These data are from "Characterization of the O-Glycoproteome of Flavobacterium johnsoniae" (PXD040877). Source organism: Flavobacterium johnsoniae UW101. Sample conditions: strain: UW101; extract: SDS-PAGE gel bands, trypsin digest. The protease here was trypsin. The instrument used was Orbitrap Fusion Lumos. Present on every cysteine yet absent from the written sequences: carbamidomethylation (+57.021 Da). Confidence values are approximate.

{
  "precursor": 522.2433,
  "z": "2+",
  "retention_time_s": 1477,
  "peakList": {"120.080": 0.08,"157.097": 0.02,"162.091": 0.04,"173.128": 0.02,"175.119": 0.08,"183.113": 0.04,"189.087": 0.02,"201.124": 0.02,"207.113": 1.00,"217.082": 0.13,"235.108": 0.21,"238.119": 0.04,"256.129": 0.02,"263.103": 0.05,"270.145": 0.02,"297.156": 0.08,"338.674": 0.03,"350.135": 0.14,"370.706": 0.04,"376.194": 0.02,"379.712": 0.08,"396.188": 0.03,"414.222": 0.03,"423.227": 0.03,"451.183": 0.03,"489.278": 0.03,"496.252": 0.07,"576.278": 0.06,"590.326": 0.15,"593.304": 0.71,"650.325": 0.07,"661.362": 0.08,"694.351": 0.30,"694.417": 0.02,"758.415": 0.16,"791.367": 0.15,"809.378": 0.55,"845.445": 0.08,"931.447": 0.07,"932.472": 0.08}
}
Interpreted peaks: 120.080 [immonium F], 175.119 [y1], 189.087 [DT-CO internal], 207.113 [a2], 217.082 [DT internal], 235.108 [b2], 238.119 [TPG-H2O internal], 256.129 [TPG internal], 263.103 [FD internal], 297.156 [y5 2+], 338.674 [y6-H2O 2+], 350.135 [b3], 396.188 [y7-H2O 2+], 451.183 [b4], 496.252 [y4], 576.278 [y5-NH3], 593.304 [y5], 694.351 [y6], 791.367 [y7-H2O], 809.378 [y7]
Plausible peptides:
1. SFDTPGTYR | 99%
Modified residues: none; Formula: C46H66N12O16; Calculated monoisotopic mass: 1042.4720 Da; Mass error: +0.1 ppm; Explained intensity: 77%; Backbone bonds with an ion: 5 of 8; Source protein: Two component regulator three Y domain protein (Fjoh_0602, A5FMD2); Protein positions: 676-684; Taxon: Flavobacterium johnsoniae; Neutral mass: 1042.472 Da; Order not shown by the fragments: S1-F2, G6-Y8